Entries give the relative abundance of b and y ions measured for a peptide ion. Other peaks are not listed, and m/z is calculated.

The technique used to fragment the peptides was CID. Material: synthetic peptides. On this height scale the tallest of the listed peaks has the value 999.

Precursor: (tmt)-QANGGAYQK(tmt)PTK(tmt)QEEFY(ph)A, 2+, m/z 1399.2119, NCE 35
[1906.97,40] [y11]
[1778.91,80] [y10]
[1574.87,50] [b11]
[1421.66,599] [y9]
[1376.77,859] [b9]
[1354.69,340] [b17++]
[1324.60,220] [y8]
[1233.17,999] [b16++]
[1223.55,400] [y7]
[1220.60,280] [y17++]
[1185.08,90] [y16++]
[1159.64,889] [b15++]
[1128.06,340] [y15++]
[1099.55,30] [y14++]
[1095.12,969] [b14++]
[1035.52,160] [y12++]
[1030.60,500] [b13++]
[1019.51,360] [b8]
[966.57,420] [b12++]
[891.45,170] [b7]
[787.94,30] [b11++]
[728.39,100] [b6]
[657.35,120] [b5]
[543.31,110] [b3]
[429.27,90] [b2]

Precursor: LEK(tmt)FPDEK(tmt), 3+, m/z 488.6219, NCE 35
[747.46,350] [b4]
[717.40,450] [y4]
[620.35,90] [y3]
[611.37,210] [y6++]
[600.39,190] [b3]
[544.79,50] [b7++]
[505.32,140] [y2]
[480.27,100] [b6++]
[432.74,90] [y5++]
[422.76,100] [b5++]
[376.28,100] [y1]
[374.23,100] [b4++]
[359.20,999] [y4++]
[300.70,130] [b3++]
[243.13,60] [b2]

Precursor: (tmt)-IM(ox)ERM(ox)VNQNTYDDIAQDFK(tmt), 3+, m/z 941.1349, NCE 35
[1180.60,143] [y8]
[1150.03,714] [b17++]
[1092.52,143] [b16++]
[1065.58,714] [y7]
[1028.49,143] [b15++]
[992.97,428] [b14++]
[950.55,571] [y6]
[922.47,143] [b5]
[878.91,856] [b12++]
[837.47,856] [y5]
[766.43,428] [y4]
[638.37,285] [y3]
[523.34,999] [y2]
[376.28,143] [y1]

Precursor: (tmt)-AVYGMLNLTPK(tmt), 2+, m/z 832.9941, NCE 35
[1364.78,80] [y10]
[1289.71,10] [b10]
[1265.71,210] [y9]
[1192.66,679] [b9]
[1102.65,220] [y8]
[1091.61,340] [b8]
[1045.63,60] [y7]
[978.53,280] [b7]
[914.59,130] [y6]
[864.49,240] [b6]
[801.50,260] [y5]
[751.40,290] [b5]
[687.46,120] [y4]
[620.36,140] [b4]
[574.38,250] [y3]
[563.34,160] [b3]
[473.33,999] [y2]
[401.26,30] [y5++]
[400.28,200] [b2]
[376.28,150] [y1]
[301.21,130] [b1]

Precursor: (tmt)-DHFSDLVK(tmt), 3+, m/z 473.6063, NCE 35
[831.38,40] [b5]
[790.49,50] [y5]
[703.46,70] [y4]
[629.32,30] [b3]
[588.43,80] [y3]
[522.27,110] [b7++]
[482.26,120] [b2]
[475.34,90] [y2]
[416.20,999] [b5++]
[376.28,400] [y1]
[358.68,130] [b4++]
[345.20,20] [b1]
[315.17,70] [b3++]

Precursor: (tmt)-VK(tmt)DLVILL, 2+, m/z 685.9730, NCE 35
[1126.76,30] [b6]
[1013.68,50] [b5]
[914.61,10] [b4]
[801.52,20] [b3]
[620.43,799] [b7++]
[563.88,999] [b6++]
[507.34,470] [b5++]
[457.81,140] [b4++]
[329.24,10] [b1]

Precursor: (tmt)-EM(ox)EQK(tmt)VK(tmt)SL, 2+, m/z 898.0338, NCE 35
[1576.93,359] [b7]
[1436.85,333] [y8]
[1289.82,230] [y7]
[1219.68,743] [b6]
[1160.78,563] [y6]
[1120.61,384] [b5]
[1032.72,589] [y5]
[832.49,717] [b8++]
[788.97,512] [b7++]
[763.35,307] [b4]
[718.93,717] [y8++]
[675.46,461] [y4]
[645.41,102] [y7++]
[635.29,435] [b3]
[610.34,179] [b6++]
[580.89,999] [y6++]
[576.39,897] [y3]
[560.81,128] [b5++]
[516.86,205] [y5++]
[359.21,282] [b1]

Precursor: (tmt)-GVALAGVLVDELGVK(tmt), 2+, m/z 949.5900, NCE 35
[1611.99,32] [y14]
[1522.90,463] [b14]
[1512.92,126] [y13]
[1441.88,105] [y12]
[1423.84,189] [b13]
[1366.81,126] [b12]
[1328.80,252] [y11]
[1257.76,379] [y10]
[1253.73,231] [b11]
[1200.74,74] [y9]
[1124.69,515] [b10]
[1101.67,326] [y8]
[1009.66,431] [b9]
[988.59,337] [y7]
[910.59,999] [b8]
[889.52,662] [y6]
[806.50,273] [y14++]
[797.51,579] [b7]
[774.49,683] [y5]
[756.96,221] [y13++]
[721.45,63] [y12++]
[698.44,294] [b6]
[664.90,63] [y11++]
[645.45,252] [y4]
[641.42,273] [b5]
[629.38,21] [y10++]
[600.87,21] [y9++]
[570.38,347] [b4]
[551.34,21] [y8++]
[532.37,221] [y3]
[494.80,32] [y7++]
[475.34,137] [y2]
[457.30,294] [b3]
[386.26,179] [b2]
[376.28,988] [y1]
[287.19,53] [b1]

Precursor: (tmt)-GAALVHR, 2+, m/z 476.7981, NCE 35
[778.48,480] [b6]
[666.40,50] [y6]
[641.42,999] [b5]
[595.37,80] [y5]
[542.35,490] [b4]
[524.33,50] [y4]
[429.27,190] [b3]
[411.25,40] [y3]
[389.74,160] [b6++]
[358.23,100] [b2]
[312.18,50] [y2]
[287.19,50] [b1]
[175.12,410] [y1]

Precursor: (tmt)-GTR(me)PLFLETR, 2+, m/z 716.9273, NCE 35
[1258.74,370] [b9]
[1157.69,999] [b8]
[1146.66,40] [y9]
[1045.62,90] [y8]
[1028.65,70] [b7]
[915.56,40] [b6]
[875.50,220] [y7]
[778.45,70] [y6]
[768.49,20] [b5]
[665.36,999] [y5]
[655.41,180] [b4]
[629.87,210] [b9++]
[579.35,140] [b8++]
[573.84,40] [y9++]
[558.36,90] [b3]
[523.31,120] [y8++]
[518.29,60] [y4]
[514.83,50] [b7++]
[458.28,40] [b6++]
[438.25,80] [y7++]
[405.21,50] [y3]
[388.24,270] [b2]
[287.19,300] [b1]
[276.17,539] [y2]